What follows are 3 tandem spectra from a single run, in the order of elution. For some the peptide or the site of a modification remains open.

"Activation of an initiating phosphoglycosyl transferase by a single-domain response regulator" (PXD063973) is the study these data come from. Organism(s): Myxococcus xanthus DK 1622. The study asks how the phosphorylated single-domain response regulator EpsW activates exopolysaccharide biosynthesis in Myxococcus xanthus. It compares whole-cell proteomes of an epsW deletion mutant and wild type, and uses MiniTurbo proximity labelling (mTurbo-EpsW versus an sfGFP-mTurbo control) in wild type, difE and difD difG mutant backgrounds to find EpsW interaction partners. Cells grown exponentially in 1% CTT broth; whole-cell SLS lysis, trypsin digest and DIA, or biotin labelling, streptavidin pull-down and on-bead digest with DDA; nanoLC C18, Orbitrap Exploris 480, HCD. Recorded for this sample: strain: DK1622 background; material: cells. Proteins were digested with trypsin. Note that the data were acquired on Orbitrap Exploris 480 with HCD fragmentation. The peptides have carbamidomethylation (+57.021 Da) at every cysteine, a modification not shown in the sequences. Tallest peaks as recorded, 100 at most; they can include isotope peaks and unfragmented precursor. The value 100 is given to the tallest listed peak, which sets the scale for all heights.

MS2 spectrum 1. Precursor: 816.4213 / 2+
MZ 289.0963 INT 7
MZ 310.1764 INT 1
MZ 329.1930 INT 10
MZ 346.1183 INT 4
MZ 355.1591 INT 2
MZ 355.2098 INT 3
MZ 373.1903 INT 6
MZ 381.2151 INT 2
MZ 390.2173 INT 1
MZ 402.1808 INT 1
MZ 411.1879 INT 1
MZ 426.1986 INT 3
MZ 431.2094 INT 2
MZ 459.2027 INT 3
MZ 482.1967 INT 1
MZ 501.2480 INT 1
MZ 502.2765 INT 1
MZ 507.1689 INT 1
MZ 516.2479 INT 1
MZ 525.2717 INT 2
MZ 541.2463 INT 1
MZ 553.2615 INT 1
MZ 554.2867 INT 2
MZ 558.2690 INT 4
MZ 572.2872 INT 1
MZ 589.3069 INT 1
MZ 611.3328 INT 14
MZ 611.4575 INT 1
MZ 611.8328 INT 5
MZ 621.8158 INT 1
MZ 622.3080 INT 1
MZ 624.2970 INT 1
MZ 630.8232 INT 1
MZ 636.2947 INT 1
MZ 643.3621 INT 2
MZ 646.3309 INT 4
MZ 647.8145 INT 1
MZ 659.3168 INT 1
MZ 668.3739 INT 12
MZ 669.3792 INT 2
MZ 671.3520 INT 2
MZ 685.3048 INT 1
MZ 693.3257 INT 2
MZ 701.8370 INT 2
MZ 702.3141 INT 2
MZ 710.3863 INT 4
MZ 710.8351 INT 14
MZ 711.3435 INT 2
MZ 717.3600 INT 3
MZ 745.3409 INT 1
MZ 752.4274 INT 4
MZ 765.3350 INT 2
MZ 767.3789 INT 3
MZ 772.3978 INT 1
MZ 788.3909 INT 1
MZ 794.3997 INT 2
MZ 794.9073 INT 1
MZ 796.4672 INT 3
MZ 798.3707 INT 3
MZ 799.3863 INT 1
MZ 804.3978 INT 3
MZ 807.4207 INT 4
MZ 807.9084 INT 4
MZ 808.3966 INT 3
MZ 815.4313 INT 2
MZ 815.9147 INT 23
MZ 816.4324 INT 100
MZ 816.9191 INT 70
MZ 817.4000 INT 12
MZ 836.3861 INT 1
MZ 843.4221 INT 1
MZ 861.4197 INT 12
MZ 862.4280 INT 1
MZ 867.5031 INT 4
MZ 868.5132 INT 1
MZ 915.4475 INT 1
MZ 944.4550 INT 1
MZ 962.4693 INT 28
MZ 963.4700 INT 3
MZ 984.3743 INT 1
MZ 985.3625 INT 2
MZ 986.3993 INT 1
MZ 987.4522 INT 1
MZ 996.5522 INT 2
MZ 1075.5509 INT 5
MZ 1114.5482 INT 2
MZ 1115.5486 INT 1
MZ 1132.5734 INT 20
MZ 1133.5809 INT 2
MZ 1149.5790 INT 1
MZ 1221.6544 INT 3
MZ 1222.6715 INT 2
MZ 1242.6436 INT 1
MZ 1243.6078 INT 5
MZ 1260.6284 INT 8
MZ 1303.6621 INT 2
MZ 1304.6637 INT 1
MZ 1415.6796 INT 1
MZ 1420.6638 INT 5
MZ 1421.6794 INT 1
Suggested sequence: AMGIRTVMITGDNPR, weak
Explained peaks:
373.1903 b4
501.2480 y4
541.2463 y5-17
558.2690 y5
621.8158 y11-17(2+)
659.3168 y6
772.3978 y7
807.4207 parent-18(2+)
807.9084 parent-17(2+)
816.4324 parent(2+)
843.4221 b8-17
1242.6436 y11-17
Another precursor seems to contribute: VLCQGITGSAGSFHAK (2+), giving y3 355.2098, y6 646.3309, y10 962.4693, b14 1415.6796, y14 1420.6638

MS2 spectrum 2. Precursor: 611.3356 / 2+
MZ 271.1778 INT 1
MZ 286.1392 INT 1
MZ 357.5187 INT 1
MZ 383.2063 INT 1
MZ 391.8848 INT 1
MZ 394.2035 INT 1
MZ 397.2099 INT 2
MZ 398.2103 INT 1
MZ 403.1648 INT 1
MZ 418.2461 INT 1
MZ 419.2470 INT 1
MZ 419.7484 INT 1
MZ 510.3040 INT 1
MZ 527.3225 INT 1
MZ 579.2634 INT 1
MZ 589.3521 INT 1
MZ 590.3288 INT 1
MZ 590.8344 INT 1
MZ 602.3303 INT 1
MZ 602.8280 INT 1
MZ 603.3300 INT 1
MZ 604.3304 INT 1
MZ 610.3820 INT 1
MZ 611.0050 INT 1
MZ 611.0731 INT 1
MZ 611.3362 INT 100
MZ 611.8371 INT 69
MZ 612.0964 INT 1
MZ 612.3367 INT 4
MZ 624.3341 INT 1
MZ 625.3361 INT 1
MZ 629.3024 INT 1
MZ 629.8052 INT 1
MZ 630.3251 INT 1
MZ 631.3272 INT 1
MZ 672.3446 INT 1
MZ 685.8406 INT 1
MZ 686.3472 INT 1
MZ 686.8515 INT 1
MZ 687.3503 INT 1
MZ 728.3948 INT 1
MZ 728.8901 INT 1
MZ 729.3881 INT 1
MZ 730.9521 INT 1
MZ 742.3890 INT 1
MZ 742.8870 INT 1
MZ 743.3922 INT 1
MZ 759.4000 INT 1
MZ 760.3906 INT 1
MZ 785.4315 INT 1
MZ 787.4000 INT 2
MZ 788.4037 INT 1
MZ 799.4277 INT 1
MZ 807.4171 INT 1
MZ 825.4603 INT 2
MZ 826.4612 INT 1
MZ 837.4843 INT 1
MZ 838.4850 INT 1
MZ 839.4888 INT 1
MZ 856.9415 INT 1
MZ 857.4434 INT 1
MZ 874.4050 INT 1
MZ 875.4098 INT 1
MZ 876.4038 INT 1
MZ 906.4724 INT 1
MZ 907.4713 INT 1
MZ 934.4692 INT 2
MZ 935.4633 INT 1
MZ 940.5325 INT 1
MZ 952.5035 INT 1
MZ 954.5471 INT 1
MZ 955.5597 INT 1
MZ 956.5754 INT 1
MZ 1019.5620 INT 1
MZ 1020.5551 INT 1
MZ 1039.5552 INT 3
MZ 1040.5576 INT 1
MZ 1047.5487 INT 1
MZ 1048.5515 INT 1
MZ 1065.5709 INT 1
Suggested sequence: no confident match

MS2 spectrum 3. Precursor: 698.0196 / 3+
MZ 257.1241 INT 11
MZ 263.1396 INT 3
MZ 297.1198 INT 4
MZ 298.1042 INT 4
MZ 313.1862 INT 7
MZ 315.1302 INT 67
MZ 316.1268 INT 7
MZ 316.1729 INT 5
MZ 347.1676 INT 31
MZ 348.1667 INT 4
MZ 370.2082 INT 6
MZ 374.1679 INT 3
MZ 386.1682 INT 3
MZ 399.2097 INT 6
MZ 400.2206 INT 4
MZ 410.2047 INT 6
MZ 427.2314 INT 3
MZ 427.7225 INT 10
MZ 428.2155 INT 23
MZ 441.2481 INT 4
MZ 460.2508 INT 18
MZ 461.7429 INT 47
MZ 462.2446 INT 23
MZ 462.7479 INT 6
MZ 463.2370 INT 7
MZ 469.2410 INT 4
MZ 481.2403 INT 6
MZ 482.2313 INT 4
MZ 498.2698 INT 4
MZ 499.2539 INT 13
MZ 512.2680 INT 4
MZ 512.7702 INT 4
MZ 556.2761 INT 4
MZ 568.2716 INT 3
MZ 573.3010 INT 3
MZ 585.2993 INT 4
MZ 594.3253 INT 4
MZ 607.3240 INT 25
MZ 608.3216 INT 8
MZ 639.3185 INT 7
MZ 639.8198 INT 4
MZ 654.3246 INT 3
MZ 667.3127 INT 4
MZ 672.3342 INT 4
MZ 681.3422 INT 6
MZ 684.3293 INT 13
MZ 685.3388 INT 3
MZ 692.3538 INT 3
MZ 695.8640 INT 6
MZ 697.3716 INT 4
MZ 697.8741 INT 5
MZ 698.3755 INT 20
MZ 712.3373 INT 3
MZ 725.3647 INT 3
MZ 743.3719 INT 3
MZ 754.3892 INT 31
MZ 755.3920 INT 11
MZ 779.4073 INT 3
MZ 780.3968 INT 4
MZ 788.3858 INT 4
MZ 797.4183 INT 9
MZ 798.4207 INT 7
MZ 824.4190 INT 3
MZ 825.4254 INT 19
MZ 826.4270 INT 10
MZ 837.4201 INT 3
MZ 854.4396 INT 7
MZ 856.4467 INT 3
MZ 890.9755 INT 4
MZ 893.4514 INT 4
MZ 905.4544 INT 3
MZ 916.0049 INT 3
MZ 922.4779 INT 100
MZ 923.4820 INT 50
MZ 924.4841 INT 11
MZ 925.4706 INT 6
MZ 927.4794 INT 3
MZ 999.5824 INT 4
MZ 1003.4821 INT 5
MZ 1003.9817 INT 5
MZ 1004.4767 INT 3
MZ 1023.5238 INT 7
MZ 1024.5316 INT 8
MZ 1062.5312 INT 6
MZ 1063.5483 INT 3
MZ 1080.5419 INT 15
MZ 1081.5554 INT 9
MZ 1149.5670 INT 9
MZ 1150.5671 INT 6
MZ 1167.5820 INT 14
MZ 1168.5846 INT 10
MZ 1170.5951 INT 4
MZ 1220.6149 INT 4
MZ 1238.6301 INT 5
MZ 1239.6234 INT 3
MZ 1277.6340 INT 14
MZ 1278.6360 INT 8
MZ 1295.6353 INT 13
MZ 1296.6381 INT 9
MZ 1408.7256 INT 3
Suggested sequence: DQALAGQLGASGTPAFFINGR isolated at M+1, strong
Explained peaks:
257.1241 int AGQ
297.1198 b3-18
298.1042 b3-17
313.1862 int QAL
315.1302 b3
370.2082 int LAGQ
400.2206 a4
410.2047 b4-18
428.2155 b4
463.2370 int PAFF
481.2403 b5-18
482.2313 b5-17
499.2539 b5
556.2761 b6
639.3185 y13-17(2+)
639.8198 y13-17(2+) isotope
667.3127 b7-17
684.3293 b7
685.3388 b7 isotope
695.8640 y14-17(2+)
779.4073 b8-18
780.3968 b8-17
797.4183 b8
798.4207 b8 isotope
837.4201 b9-17
854.4396 b9
925.4706 b10
1062.5312 y10-17
1149.5670 y11-17
1150.5671 y11-17 isotope
1170.5951 b13
1220.6149 y12-17
1277.6340 y13-17
1278.6360 y13-17 isotope